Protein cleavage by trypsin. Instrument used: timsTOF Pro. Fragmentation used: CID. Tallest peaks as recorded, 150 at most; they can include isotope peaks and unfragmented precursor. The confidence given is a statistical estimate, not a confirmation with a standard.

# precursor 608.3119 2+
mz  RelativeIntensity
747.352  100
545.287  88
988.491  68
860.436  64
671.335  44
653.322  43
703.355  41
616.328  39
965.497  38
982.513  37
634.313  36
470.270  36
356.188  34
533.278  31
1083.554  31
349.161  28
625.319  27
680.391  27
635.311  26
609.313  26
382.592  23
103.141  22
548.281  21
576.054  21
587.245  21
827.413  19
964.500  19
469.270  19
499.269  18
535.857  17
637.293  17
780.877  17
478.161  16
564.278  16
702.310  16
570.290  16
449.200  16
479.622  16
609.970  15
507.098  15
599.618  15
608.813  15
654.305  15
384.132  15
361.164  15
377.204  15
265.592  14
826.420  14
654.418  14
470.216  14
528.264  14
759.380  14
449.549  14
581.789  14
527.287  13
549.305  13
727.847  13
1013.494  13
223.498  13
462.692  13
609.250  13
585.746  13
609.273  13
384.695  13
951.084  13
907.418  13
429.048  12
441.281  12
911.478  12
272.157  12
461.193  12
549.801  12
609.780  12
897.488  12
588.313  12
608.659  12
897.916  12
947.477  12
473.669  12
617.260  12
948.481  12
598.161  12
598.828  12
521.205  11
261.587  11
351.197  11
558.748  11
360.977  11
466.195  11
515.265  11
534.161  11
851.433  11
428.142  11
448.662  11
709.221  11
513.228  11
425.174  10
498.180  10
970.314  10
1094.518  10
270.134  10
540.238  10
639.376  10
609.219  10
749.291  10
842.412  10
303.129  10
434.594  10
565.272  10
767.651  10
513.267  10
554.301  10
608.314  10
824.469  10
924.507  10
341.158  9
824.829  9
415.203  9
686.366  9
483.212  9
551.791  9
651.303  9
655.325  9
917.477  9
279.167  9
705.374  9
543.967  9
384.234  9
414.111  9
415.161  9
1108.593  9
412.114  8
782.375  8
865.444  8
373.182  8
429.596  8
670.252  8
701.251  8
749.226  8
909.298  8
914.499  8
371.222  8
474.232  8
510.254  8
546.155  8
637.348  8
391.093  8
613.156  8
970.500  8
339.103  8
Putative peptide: SNTPISAP(+15.99)VVTN
Est. probability: 0.55
Next best: anything else, 0.45
Precursor neutral mass: 1214.609 Da
Identified fragments: 545.287 y(5) | 616.328 y(6) | 703.355 y(7) | 303.129 b(3) | 513.267 b(5) | 671.335 b(7) | 982.513 b(10) | 1083.554 b(11) | 527.287 y(5)-H2O | 528.264 y(5)-NH3 | 653.322 b(7)-H2O | 654.305 b(7)-NH3 | 865.444 b(9)-H2O | 964.500 b(10)-H2O | 965.497 b(10)-NH3 | 608.314 precursor²⁺ | 272.157 internal ISA